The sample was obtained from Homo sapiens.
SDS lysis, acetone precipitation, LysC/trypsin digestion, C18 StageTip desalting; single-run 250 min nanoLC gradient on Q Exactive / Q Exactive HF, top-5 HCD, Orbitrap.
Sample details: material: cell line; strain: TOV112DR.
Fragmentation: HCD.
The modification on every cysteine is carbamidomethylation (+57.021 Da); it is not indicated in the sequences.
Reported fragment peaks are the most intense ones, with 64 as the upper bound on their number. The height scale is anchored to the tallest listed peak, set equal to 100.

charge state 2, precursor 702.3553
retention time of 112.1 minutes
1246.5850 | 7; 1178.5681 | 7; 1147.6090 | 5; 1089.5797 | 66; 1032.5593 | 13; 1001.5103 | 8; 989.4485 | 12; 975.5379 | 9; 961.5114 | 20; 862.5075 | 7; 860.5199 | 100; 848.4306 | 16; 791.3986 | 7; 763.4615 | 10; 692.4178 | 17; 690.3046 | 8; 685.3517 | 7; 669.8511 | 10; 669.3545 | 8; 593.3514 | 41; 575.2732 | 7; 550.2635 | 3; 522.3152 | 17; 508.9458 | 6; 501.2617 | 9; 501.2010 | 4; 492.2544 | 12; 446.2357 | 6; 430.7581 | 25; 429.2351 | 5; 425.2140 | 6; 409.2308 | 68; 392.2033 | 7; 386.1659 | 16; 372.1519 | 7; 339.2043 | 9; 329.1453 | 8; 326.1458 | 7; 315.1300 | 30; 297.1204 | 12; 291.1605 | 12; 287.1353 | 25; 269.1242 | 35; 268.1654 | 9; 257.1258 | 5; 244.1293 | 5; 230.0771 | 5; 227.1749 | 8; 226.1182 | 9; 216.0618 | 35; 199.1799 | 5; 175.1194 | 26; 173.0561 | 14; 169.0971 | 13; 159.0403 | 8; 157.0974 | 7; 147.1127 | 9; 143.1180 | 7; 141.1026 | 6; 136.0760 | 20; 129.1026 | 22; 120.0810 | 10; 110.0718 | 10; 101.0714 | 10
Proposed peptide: [+43.0058]-DGVGGDPAVALPHR
Match probability: 0.99
Could also be: n/a
PTMs: carbamylation on the N-terminus; Calculated monoisotopic mass: 1402.6953 Da; Precursor error: +0.5 ppm; Backbone bonds with an ion: 12 of 13; Protein: Protein ERGIC-53 (LMAN1, P49257); Species: Homo sapiens; Neutral mass: 1402.696 Da; Stretches of unproven order: P12-H13
Fragment annotation: 175.1194 (y1), 409.2308 (y3), 522.3152 (y4), 593.3514 (y5), 692.4178 (y6), 763.4615 (y7), 430.7581 (y8^2+), 975.5379 (y9), 1032.5593 (y10), 1089.5797 (y11), 159.0403 (b1), 216.0618 (b2), 315.1300 (b3), 372.1519 (b4), 392.2033 (y3-NH3), 297.1204 (b3-H2O), 287.1353 (a3), 129.1026 (internal GV-CO), 141.1026 (internal PA-CO), 157.0974 (internal GV), 169.0971 (internal PA), 173.0561 (internal GD), 230.0771 (internal GGD), 268.1654 (internal PAV), 329.1453 (internal VGGD), 339.2043 (internal PAVA), 110.0718 (immonium H)